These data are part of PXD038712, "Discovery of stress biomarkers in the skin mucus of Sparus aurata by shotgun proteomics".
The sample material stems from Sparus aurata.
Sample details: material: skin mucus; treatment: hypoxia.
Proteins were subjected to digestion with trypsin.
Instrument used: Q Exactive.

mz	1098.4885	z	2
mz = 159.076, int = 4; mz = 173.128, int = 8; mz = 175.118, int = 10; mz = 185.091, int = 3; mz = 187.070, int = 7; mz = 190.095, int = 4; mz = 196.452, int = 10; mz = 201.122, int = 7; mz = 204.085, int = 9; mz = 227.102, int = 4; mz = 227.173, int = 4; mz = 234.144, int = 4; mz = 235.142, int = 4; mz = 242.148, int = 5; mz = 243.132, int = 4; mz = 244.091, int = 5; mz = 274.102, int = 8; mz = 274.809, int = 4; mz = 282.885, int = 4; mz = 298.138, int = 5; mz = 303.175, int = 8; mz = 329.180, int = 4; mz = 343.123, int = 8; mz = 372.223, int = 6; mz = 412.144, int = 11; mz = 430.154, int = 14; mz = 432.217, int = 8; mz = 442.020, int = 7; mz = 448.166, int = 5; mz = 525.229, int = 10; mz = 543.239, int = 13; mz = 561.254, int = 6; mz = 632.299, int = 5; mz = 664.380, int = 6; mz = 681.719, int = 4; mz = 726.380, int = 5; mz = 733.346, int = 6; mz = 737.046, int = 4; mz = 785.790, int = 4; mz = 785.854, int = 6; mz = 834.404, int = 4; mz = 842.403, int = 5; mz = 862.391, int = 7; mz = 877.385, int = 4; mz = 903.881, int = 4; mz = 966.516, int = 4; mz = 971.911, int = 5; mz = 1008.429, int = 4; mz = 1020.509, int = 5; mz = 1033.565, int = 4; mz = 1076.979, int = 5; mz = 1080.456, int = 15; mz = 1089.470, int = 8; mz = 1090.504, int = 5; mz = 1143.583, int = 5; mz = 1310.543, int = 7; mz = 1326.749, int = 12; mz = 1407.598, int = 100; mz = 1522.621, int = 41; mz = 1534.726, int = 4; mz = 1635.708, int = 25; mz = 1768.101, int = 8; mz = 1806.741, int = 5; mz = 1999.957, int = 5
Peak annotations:
- 159.076: a2
- 173.128: internal SI-28
- 175.118: y1
- 187.070: b2
- 201.122: internal SI
- 227.173: internal IL
- 274.102: b3
- 303.175: y2
- 343.123: b4-18
- 430.154: b5-18
- 432.217: y3
- 448.166: b5
- 543.239: b6-18
- 561.254: b6
- 632.299: y5
- 733.346: y6
- 862.391: y7
- 1080.456: y9
- 1089.470: precursor-18(2+)
- 1310.543: y11
- 1407.598: y12
- 1522.621: y13
- 1635.708: b16
Matches:
  DASSSILDPTESMETAEEQR - very high, 99%
Modifications: none | Theoretical neutral mass: 2194.9536 Da | Mass error: +4.0 ppm | Explained intensity: 60% | Backbone bonds with an ion: 15 of 19 | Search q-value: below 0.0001 | Protein match: Mini-chromosome maintenance complex-binding protein (MCMBP, A0A671XU65) | Location: 278-297 | Protein's organism: Sparus aurata | Precursor neutral mass: 2194.962 Da | Stretches of unproven order: D1-A2, T10-E11, S12-M13